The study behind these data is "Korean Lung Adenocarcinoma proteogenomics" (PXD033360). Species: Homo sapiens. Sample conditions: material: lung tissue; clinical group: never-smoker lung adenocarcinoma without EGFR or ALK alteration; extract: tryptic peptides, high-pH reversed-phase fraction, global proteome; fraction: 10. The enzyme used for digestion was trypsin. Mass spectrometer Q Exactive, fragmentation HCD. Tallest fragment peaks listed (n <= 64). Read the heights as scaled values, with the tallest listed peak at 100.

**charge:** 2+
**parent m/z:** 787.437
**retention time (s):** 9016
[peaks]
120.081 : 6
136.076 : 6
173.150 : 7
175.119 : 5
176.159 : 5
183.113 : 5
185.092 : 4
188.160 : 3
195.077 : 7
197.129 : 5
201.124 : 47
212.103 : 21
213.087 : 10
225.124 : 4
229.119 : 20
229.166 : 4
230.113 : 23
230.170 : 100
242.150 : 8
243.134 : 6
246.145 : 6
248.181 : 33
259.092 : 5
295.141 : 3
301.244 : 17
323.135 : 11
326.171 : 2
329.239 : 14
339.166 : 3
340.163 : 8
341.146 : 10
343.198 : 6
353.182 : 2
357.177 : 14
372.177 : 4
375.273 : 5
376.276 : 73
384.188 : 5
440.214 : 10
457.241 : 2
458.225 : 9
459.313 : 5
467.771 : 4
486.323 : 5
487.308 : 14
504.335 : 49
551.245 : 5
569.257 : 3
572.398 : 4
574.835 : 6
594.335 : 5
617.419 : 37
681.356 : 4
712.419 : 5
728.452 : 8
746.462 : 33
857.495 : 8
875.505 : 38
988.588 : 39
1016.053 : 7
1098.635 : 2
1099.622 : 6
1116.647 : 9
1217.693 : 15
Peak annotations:
* 376.276 = y1
* 504.335 = y2
* 617.419 = y3
* 746.462 = y4
* 875.505 = y5
* 988.588 = y6
* 1116.647 = y7
* 1217.693 = y8
* 229.119 = b2
* 357.177 = b3
* 458.225 = b4
* 486.323 = y2-H2O
* 487.308 = y2-NH3
* 728.452 = y4-H2O
* 857.495 = y5-H2O
* 1098.635 = y7-H2O
* 1099.622 = y7-NH3
* 339.166 = b3-H2O
* 440.214 = b4-H2O
* 569.257 = b5-NH3
* 681.356 = b6-H2O
* 201.124 = a2
* 212.103 = internal QT-H2O
* 225.124 = internal LE-H2O
* 230.113 = internal QT
* 242.150 = internal LQ
* 243.134 = internal LE
* 259.092 = internal EE
* 343.198 = internal LQT
* 372.177 = internal LEE
* 230.170 = tag ion
Top candidate: DLQTQLEELQK(tmt), high
Theoretical neutral mass: 1572.8562 Da; Share of listed intensity explained: 74%; From protein: Golgin subfamily A member 4 (GOLGA4, Q13439); Taxon: Homo sapiens; Precursor neutral mass: 1572.859 Da; Order taken from the database: D1-L2